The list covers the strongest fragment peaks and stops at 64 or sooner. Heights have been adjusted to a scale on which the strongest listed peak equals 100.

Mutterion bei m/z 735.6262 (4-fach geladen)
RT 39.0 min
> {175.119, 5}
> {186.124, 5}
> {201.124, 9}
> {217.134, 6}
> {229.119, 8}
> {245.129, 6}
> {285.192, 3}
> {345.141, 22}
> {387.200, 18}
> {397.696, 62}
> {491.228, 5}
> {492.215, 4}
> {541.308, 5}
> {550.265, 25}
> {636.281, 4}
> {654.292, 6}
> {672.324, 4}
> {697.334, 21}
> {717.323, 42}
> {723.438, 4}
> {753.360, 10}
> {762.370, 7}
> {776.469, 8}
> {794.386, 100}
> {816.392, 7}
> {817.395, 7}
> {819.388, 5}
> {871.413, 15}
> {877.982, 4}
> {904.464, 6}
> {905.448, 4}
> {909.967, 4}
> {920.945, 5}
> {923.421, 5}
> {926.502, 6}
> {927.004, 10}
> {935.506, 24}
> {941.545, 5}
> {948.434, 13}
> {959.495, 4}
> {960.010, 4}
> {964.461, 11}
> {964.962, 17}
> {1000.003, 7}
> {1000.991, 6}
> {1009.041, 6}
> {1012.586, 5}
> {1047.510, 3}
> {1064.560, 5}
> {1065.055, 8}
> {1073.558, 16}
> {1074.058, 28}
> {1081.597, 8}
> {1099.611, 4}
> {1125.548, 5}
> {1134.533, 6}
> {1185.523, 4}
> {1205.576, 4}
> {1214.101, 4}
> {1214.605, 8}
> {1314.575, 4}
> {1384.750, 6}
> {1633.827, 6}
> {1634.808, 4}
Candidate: EVVGKPIAFASVGEKLEDFEPFYPDR
Confidence: very high
Molecular formula: C137H203N31O41
Theoretical neutral mass: 2938.4753 Da
Mass error: +0.1 ppm
Share of listed intensity explained: 73%
Bonds covered: 17 of 25
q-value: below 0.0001
From protein: Signal recognition particle protein (ffh, A0A0D8FVN2)
Protein positions: 261-286
Species: Ferrimicrobium acidiphilum
Order taken from the database: E1-V2, V3-K5, P6-I7, A8-F9, G13-E14, K15-L16, P24-D25
Labelled peaks: [(175.12, "y1"), (186.12, "internal-GK"), (201.12, "a2"), (217.13, "internal-PF-CO"), (229.12, "b2"), (245.13, "internal-PF"), (285.19, "internal-VGK"), (387.20, "y3"), (397.70, "y6++"), (541.31, "b11-H2O++"), (550.27, "y4"), (697.33, "y5"), (723.44, "b7"), (776.47, "b8-H2O"), (794.39, "y6"), (871.41, "y14++"), (877.98, "b17++"), (904.46, "y24+++"), (920.95, "y15++"), (923.42, "y7"), (926.50, "b18-H2O++"), (927.00, "b18-H2O++ M+1"), (935.51, "b18++"), (941.55, "b9"), (964.46, "y16++"), (964.96, "y16++ M+1"), (1009.04, "b19++"), (1012.59, "b10"), (1064.56, "b20-H2O++"), (1065.06, "b20-NH3++"), (1073.56, "b20++"), (1074.06, "b20++ M+1"), (1081.60, "b11-H2O"), (1099.61, "b11"), (1185.52, "y9"), (1205.58, "y21-NH3++"), (1214.10, "y21++"), (1214.61, "y21++ M+1"), (1314.58, "y10"), (1384.75, "b14")]

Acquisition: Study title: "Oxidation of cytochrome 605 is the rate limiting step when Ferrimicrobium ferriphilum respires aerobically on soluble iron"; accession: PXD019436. Derived from Ferrimicrobium acidiphilum DSM 19497. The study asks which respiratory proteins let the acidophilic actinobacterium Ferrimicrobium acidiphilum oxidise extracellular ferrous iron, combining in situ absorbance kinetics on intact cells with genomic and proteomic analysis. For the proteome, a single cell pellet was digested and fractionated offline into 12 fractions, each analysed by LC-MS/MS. Recorded for this sample: strain: DSM 19497; material: cells. Proteins were digested with trypsin. Instrument = Orbitrap Fusion; fragmentation = HCD.